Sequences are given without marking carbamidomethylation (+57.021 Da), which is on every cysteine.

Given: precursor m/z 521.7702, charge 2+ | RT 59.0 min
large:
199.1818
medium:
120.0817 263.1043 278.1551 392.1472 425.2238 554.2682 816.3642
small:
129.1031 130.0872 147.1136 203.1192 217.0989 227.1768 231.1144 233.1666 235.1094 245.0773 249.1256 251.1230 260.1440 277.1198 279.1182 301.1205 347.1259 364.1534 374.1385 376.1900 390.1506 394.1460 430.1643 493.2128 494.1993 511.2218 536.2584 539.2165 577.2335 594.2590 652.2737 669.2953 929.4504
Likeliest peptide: LLFDQ(+0.98)FMK
Reliability: high
Molecular formula: C50H75N9O13S
Monoisotopic mass: 1041.5205 Da
Bonds covered: 7 of 7
Protein match: Acyl-coenzyme A thioesterase THEM4 (THEM4, Q5T1C6)
Residues: 59-66
Species: Homo sapiens
Observed mass: 1041.526 Da
Peak identities:
120.0817  imm F
129.1031  y1-H2O
130.0872  y1-NH3
147.1136  y1
199.1818  a2
227.1768  b2
235.1094  int FD-CO
245.0773  int DQ(+0.98)
249.1256  int Q(+0.98)F-CO
251.1230  int FM-CO
260.1440  y2-H2O
263.1043  int FD
277.1198  int Q(+0.98)F
278.1551  y2
279.1182  int FM
376.1900  int LFD
392.1472  int FDQ(+0.98)
425.2238  y3
536.2584  y4-H2O
539.2165  int FDQ(+0.98)F
554.2682  y4
652.2737  y5-NH3
669.2953  y5
816.3642  y6
929.4504  y7

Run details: The origin of the sample is Homo sapiens. Protein cleavage by trypsin. The experiment used HCD for fragmentation.